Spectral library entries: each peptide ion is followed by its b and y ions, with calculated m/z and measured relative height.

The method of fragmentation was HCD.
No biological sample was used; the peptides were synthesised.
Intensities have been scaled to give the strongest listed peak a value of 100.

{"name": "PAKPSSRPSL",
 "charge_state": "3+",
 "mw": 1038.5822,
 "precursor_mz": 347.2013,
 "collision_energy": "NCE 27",
 "masses": [743.405,724.410,646.352,559.320,472.288,471.772,454.751,436.253,411.235,372.206,362.709,316.187,297.192,280.164,241.142,219.134,197.626,169.097,149.100,132.102],
 "heights": [100,1,22,26,14,16,20,11,1,43,8,7,10,2,2,4,1,9,1,11],
 "assignment": ["y7","b7","y6","y5","y4","y9++","b9++","y8++","b8++","y7++","b7++","y3","b3","y5++","b5++","y2","b4++","b2","b3++","y1"]}

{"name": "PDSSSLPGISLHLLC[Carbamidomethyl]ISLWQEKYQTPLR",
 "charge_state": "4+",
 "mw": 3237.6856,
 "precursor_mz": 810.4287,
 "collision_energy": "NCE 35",
 "masses": [1821.932,1548.817,1461.785,1348.701,1326.720,1278.194,1193.141,1162.621,1149.625,1093.083,1054.542,1034.563,1024.553,968.011,922.511,911.469,905.520,889.461,884.816,854.425,852.465,789.403,777.425,774.912,731.396,729.058,709.388,674.854,652.846,614.362,581.814,517.785,486.303,474.183,453.264,387.151,385.256,300.119,213.087,175.119],
 "heights": [5,12,8,20,37,8,15,29,10,17,7,32,22,21,8,14,27,6,50,7,7,9,55,10,7,10,4,18,5,28,4,5,24,11,9,14,26,47,100,41],
 "assignment": ["y14","y12","y11","y10","y22++","y21++","y19++","y9","y18++","y17++","b11","y8","y16++","y15++","y23+++","y14++","y7","b17++","y22+++","b9","y21+++","b15++","y6","y12++","y11++","y17+++","b14++","y10++","b13++","y5","y9++","y8++","y4","b5","y7++","b4","y3","b3","b2","y1"]}

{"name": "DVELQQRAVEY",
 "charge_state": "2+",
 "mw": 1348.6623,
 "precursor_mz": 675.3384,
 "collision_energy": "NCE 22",
 "masses": [1168.596,1135.574,1039.553,1006.532,940.485,893.448,869.448,765.389,713.346,637.330,617.825,585.288,584.801,568.291,520.280,503.769,481.229,470.746,457.229,447.227,435.227,410.192,344.145,311.124,215.103,182.081],
 "heights": [19,18,100,23,30,33,11,26,6,16,1,31,63,13,35,4,4,42,23,1,13,11,55,52,32,33],
 "assignment": ["b10","y9","b9","y8","b8","y7","b7","y6","b6","y5","y10++","b5","b10++","y9++","b9++","y8++","y4","b8++","b4","y7++","b7++","y3","b3","y2","b2","y1"]}

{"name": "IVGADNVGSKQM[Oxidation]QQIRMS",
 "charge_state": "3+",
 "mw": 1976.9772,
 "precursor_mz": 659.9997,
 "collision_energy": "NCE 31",
 "masses": [1309.635,1252.614,1037.487,932.954,909.428,883.420,854.909,819.390,793.404,762.393,761.877,736.862,704.855,655.321,634.334,626.810,583.294,506.276,456.245,393.191,341.218,270.181,213.160,106.050],
 "heights": [6,2,5,16,4,100,5,13,2,12,11,2,7,27,4,3,34,4,1,10,9,10,24,2],
 "assignment": ["y11","y10","y8","y17++","y7","y16++","y15++","y14++","b15++","y6","y13++","b14++","y12++","y11++","y5","y10++","y9++","y4","b5","y3","b4","b3","b2","y1"]}

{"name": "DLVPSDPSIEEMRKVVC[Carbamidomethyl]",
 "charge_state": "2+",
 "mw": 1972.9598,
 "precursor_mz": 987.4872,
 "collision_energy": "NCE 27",
 "masses": [1696.857,1646.788,1597.789,1549.735,1462.703,1347.676,1250.623,1182.552,1163.591,1050.507,929.974,924.467,921.464,898.467,873.432,848.932,823.897,792.422,775.371,731.855,674.342,661.381,627.298,582.299,505.280,425.239,377.185,328.187,278.117,229.118,179.048],
 "heights": [1,18,1,1,1,19,1,1,1,3,3,1,2,4,10,4,100,2,1,3,29,1,2,1,1,1,1,8,2,25,2],
 "assignment": ["b15","y14","b14","y13","y12","y11","y10","b11","y9","y8","y16++","b9","y7","b16++","y15++","b15++","y14++","y6","y13++","y12++","y11++","y5","b6","y9++","y4","b4","y3","b3","y2","b2","y1"]}

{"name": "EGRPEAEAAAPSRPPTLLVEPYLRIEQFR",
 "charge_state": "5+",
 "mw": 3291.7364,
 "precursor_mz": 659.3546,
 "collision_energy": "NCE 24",
 "masses": [986.057,982.459,922.487,911.422,885.154,865.945,842.139,840.385,838.480,818.460,809.403,794.781,781.938,771.102,769.348,738.751,725.396,709.741,675.862,648.350,640.305,615.327,611.341,569.268,521.628,491.733,483.933,456.215,450.246,440.225,424.741,420.696,407.896,385.177,343.172,320.656,175.119],
 "heights": [1,3,1,7,1,1,4,9,1,12,1,19,2,100,8,2,5,1,3,1,3,1,8,1,1,12,1,31,1,1,1,23,1,5,1,1,1],
 "assignment": ["y16++","b10","b18++","b9","y23+++","b17++","y22+++","b8","y13++","y21+++","b16++","y20+++","y12++","y19+++","b7","y18+++","y11++","y17+++","y10++","b19+++","b6","b18+++","y9++","b5","y12+++","b10++","y11+++","b9++","y3","b4","y6++","b8++","y9+++","b7++","b3","b6++","y1"]}

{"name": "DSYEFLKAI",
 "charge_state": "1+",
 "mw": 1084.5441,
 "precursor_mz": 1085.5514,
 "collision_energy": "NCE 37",
 "masses": [642.241,495.172,366.130,331.234,203.066],
 "heights": [19,100,70,49,24],
 "assignment": ["b5","b4","b3","y3","b2"]}